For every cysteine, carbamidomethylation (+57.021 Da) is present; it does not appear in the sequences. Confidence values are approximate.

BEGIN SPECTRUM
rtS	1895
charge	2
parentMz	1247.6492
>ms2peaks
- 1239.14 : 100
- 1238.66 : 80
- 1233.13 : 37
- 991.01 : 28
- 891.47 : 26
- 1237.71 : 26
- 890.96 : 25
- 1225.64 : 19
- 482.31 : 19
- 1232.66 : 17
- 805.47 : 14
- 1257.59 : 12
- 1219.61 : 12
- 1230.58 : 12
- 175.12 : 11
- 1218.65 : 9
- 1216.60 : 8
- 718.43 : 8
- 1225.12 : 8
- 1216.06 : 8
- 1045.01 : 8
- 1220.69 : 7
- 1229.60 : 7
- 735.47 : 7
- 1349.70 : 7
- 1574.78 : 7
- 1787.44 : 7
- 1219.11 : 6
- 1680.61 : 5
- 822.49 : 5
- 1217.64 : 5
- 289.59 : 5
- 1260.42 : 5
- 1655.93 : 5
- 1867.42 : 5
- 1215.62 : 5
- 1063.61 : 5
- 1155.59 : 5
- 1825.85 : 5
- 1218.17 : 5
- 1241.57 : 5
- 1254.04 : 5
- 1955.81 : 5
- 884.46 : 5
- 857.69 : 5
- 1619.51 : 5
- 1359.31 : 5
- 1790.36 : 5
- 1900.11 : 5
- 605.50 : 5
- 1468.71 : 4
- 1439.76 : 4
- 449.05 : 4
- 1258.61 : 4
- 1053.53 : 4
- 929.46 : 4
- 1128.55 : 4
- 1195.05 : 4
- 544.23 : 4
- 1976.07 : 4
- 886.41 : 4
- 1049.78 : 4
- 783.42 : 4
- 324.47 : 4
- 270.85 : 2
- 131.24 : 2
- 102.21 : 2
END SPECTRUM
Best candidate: IAISEAEQSGAAEGTASVSPRPPIR
ID confidence: 0.90
Other possibilities: none in contention
Molecular formula: C105H176N32O38 | Theoretical neutral mass: 2493.2823 Da | Mass error: +0.6 ppm | Intensity explained: 54% | Residues the ladder does not order: I1-A2, I3-E5, A6-E7, Q8-S9, G10-A12, G14-V18, P20-R21, P22-I24
Fragment matches: y1 175.12 | y4 482.31 | y6-NH3 718.43 | y6 735.47 | y16++ 783.42 | y7-NH3 805.47 | y7 822.49 | y18++ 890.96 | b9 929.46 | y20++ 991.01 | b12 1128.55 | y23++ 1155.59 | y12-NH3 1220.69 | a13 1229.60 | y12 1237.71 | precursor-H2O++ 1238.66 | precursor-NH3++ 1239.14 | b13 1257.59 | y13-NH3 1349.70 | b16-H2O 1468.71

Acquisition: Conditions of this sample: run type: standard. Fragmentation: HCD. Origin: chemical peptide synthesis.